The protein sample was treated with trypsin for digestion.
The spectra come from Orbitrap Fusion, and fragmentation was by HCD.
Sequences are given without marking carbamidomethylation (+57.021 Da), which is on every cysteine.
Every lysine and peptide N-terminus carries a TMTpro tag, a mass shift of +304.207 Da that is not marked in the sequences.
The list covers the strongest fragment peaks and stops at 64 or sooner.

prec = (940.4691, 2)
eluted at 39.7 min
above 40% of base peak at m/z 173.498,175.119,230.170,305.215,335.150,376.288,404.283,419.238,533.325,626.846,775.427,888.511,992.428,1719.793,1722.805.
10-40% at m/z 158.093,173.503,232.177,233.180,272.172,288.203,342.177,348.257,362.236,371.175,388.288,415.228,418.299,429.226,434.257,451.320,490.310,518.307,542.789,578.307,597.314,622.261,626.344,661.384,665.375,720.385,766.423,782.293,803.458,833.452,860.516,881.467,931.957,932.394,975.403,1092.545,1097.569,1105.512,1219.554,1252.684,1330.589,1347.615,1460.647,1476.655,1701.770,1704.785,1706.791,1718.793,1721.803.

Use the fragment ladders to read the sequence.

The precursor appears at m/z 940.4691 with charge 2+; its neutral mass is 1878.924 Da.

y series | from C-terminus | start H2O + H+ (19.018):
y1 175.119: +156.101 = R
y2 335.150: +160.031 = C(+57.02)
y? 622.261: +287.111 = maybe T + W; order not shown
y? 782.293: +160.032 = C(+57.02)
y? 992.428: +210.135 = maybe L/I + P; order not shown
y? 1105.512: +113.084 = L/I
y? 1219.554: +114.042 = N
y? 1347.615: +128.061 = Q
y? 1476.655: +129.040 = E
Delta (MH+ - last y): 403.28 = V with the terminal +304.21

In the b series, reading runs from the N-terminus and begins at a proton (1.007):
b1 404.283: +403.276 = V with the terminal +304.21
b2 533.325: +129.042 = E
b3 661.384: +128.059 = Q
b4 775.427: +114.043 = N
b5 888.511: +113.084 = L/I

Partial sequence: VEQNL(210.135 Da)C(287.111 Da)CR. Leu and Ile weigh the same, so both are written L.

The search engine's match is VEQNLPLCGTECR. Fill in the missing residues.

Gap 210.135 -> PL (210.137)
Gap 287.111 -> GTE (287.112)
Whole peptide: calculated 1878.925 Da, measured 1878.924.

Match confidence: very high
Ions assigned: y1 (175.119); y2 (335.150); y5 (622.261); y6 (782.293); y8 (992.428); y9 (1105.512); y10 (1219.554); y11 (1347.615); y12 (1476.655); b1 (404.283); b2 (533.325); b3 (661.384); b4 (775.427); b5 (888.511); y1-NH3 (158.093); y8-NH3 (975.403); y11-NH3 (1330.589); a1 (376.288); a5 (860.516); prec-NH3^2 (931.957); int. PLC (371.175); cleaved tag (305.215)